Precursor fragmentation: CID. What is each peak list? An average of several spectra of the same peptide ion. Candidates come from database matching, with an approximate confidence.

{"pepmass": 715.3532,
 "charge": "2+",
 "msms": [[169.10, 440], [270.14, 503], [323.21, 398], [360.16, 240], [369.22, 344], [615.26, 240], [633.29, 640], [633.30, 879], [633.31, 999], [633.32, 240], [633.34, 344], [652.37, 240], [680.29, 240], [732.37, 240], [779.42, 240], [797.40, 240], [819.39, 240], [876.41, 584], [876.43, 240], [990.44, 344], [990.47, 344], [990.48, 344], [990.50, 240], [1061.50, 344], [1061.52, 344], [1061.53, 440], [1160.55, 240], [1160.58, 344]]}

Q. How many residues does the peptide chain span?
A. The peptide is 14 residues long.

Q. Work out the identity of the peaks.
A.
- b2, 169.10
- b3, 270.14
- b4, 369.22
- y5-H2O, 615.26
- y5, 633.29
- y6, 732.37
- b9-H2O, 779.42
- b9, 797.40
- y7, 819.39
- y8, 876.41
- b10-H2O, 876.43
- y9, 990.47
- y10, 1061.50
- y11, 1160.55

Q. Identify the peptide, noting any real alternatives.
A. PATVANGSVPEMEK
Probability correct: 99%

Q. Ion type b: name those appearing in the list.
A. b2, b3, b4 and b9.